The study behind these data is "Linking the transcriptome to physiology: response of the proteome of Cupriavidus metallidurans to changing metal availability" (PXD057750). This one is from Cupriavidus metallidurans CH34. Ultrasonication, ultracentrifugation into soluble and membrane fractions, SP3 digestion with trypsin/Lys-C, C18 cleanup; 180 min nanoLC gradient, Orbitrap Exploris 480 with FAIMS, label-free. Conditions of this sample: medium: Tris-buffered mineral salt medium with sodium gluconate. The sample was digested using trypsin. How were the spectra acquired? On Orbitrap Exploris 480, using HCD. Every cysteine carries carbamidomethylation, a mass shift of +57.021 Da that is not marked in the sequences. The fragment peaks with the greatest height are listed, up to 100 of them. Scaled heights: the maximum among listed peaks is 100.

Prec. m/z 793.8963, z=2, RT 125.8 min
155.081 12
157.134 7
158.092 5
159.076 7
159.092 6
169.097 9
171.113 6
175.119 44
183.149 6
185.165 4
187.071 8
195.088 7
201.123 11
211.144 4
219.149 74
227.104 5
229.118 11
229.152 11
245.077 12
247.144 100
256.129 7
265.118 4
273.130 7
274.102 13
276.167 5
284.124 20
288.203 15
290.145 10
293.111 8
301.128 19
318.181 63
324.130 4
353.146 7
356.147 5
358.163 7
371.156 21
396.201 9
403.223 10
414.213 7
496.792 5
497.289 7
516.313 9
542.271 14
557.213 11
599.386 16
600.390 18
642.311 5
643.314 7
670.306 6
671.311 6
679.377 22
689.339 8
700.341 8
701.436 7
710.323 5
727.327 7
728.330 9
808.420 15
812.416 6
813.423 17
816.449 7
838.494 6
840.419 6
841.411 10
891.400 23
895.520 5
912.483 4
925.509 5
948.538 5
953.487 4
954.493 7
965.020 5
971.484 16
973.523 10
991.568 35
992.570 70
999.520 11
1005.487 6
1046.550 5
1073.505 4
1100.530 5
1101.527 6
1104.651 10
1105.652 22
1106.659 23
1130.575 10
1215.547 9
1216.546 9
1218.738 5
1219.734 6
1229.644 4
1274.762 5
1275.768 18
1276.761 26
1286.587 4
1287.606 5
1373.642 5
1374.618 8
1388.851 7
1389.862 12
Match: LDEVMSVLGASYFR
Confidence: very likely
Modifications: none | Cleavages seen: 9 of 13 | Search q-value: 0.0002 | Protein match: Glucans biosynthesis protein G (mdoG, Q1LG62) | Taxon: Cupriavidus metallidurans | Stretches of unproven order: L1-D2, A10-F13
Fragment ions:
y1-NH3: 158.092
y1: 175.119
a2: 201.123
b2: 229.118
b3: 358.163
y5: 643.314
y6: 700.341
y7: 813.423
y8: 912.483
y9: 999.520
y10: 1130.575
y11: 1229.644
Probably mixed in: HYLQFSDLSADEYEYLLDR (3+, m/z 793.04): y2 290.145, b2 301.128, b3 414.213, y4 516.313, b4 542.271, y5 679.377, b5 689.339, y6 808.420, b7 891.400, y7 971.484, y8 1100.530, y9 1215.547, y10 1286.587